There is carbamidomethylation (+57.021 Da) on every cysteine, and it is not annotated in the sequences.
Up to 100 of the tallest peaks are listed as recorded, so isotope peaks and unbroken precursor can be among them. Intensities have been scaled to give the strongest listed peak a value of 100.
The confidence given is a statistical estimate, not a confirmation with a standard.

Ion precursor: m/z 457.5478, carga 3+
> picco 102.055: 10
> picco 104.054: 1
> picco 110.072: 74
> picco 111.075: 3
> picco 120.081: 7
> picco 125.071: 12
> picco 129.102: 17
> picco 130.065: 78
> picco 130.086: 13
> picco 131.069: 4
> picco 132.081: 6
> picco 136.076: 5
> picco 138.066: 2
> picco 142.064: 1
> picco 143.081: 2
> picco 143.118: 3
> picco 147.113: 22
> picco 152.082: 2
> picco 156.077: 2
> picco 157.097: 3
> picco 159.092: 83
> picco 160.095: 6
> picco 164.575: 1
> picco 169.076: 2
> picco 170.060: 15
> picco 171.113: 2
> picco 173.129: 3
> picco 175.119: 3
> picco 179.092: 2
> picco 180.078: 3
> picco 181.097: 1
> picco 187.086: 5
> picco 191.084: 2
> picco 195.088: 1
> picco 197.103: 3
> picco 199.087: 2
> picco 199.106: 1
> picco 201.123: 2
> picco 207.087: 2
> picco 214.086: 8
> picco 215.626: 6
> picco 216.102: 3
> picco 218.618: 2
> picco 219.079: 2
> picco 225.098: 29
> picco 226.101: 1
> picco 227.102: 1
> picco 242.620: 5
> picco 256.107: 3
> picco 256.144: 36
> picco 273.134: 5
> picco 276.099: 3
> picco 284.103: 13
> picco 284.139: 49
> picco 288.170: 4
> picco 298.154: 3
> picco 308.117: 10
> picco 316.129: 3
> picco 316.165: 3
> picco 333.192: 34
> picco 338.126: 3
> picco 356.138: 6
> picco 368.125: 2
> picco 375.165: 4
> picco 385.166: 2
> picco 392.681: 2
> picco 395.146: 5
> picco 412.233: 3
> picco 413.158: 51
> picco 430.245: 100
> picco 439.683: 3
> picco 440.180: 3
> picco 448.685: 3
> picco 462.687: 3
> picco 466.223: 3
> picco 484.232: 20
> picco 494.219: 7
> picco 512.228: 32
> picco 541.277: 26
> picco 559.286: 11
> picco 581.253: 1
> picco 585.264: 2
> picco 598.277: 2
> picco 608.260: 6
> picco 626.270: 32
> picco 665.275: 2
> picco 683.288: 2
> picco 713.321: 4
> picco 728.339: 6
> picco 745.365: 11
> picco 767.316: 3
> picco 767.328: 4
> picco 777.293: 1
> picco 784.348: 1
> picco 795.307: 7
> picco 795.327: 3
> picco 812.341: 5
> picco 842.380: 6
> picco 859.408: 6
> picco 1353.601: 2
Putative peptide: HSMGVNWEPWK
ID confidence: 0.99
Mods: none
Chemical formula: C63H87N17O16S
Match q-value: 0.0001
Neutral mass: 1369.622 Da
Order taken from the database: H1-S2
Interpreted peaks:
147.113 → y1
333.192 → y2
430.245 → y3
215.626 → y3^2
559.286 → y4
745.365 → y5
859.408 → y6
225.098 → b2
356.138 → b3
413.158 → b4
512.228 → b5
626.270 → b6
129.102 → y1-H2O
130.086 → y1-NH3
316.165 → y2-NH3
412.233 → y3-H2O
541.277 → y4-H2O
728.339 → y5-NH3
842.380 → y6-NH3
338.126 → b3-H2O
395.146 → b4-H2O
494.219 → b5-H2O
608.260 → b6-H2O
795.327 → b7-NH3
462.687 → b8-NH3^2
197.103 → a2
385.166 → a4
484.232 → a5
598.277 → a6
157.097 → GV internal
191.084 → SM-CO internal
199.106 → EP-CO internal
219.079 → SM internal
227.102 → EP internal
256.144 → PW-CO internal
276.099 → SMG internal
284.139 → PW internal
316.129 → WE internal
102.055 → imm(E)
104.054 → imm(M)
110.072 → imm(H)
159.092 → imm(W)
111.075 → imm(H) M+1
160.095 → imm(W) M+1
226.101 → b2 M+1

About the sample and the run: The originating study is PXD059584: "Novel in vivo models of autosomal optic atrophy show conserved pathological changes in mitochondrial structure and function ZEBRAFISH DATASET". The sample comes from Danio rerio. The study tests how loss of Opa1, the gene behind autosomal optic atrophy, affects mitochondrial proteins in vivo, using zebrafish opa1 crispant larvae. Heads of opa1 crispant and buffer-injected control larvae at about 123 hours post fertilisation were compared by label-free proteomics. Sample details: material: larval heads. Proteolysis: trypsin. Mass spectrometer: Q Exactive. The peak lists were processed by MaxQuant, which moves fragments of known charge to their 1+ m/z.